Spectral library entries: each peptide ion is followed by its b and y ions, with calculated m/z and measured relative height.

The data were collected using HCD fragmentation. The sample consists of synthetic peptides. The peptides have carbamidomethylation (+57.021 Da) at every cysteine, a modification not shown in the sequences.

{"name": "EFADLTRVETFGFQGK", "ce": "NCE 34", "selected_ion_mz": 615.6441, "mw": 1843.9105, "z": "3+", "x": [147.11,204.13,277.12,332.19,342.18,348.16,463.18,479.26,536.28,584.81,635.33,683.35,691.88,749.39,784.40,784.91,858.44,913.44,932.48,1012.51,1168.61,1366.66], "intensity": [310,909,220,350,60,20,20,220,689,180,799,539,799,969,380,999,90,130,20,90,30,70], "ion": ["y(1)","y(2)","b(2)","y(3)","y(6)²⁺","b(3)","b(4)","y(4)","y(5)","y(10)²⁺","y(11)²⁺","y(6)","y(12)²⁺","y(13)²⁺","y(7)","y(14)²⁺","y(15)²⁺","y(8)","b(8)","y(9)","y(10)","b(12)"]}

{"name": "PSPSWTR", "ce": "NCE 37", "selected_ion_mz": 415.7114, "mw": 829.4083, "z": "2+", "x": [175.12,185.09,276.17,323.67,462.25,549.28,646.33,733.36], "intensity": [300,360,100,140,260,729,999,430], "ion": ["y(1)","b(2)","y(2)","y(5)²⁺","y(3)","y(4)","y(5)","y(6)"]}

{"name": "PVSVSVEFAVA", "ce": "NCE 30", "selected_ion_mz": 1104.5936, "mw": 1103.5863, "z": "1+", "x": [197.13,284.16,383.23,470.26,569.33,698.37,845.44,916.48,1015.55], "intensity": [301,774,505,827,494,999,322,827,247], "ion": ["b(2)","b(3)","b(4)","b(5)","b(6)","b(7)","b(8)","b(9)","b(10)"]}

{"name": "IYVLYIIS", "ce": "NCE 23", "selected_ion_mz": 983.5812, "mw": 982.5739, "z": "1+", "x": [219.13,277.15,376.22,489.31,495.28,652.37,765.45,878.54], "intensity": [20,80,170,240,50,729,999,320], "ion": ["y(2)","b(2)","b(3)","b(4)","y(4)","b(5)","b(6)","b(7)"]}

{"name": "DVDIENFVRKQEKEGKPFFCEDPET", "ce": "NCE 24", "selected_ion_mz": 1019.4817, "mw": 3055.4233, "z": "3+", "x": [346.16,865.94,958.50,1356.14], "intensity": [999,100,500,699], "ion": ["y(3)","b(14)²⁺","b(16)²⁺","b(22)²⁺"]}

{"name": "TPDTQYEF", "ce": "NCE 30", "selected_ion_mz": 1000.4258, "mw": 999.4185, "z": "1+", "x": [166.09,199.11,314.13,415.18,458.19,543.24,706.30,835.35,899.38], "intensity": [70,250,999,539,70,959,420,330,90], "ion": ["y(1)","b(2)","b(3)","b(4)","y(3)","b(5)","b(6)","b(7)","y(7)"]}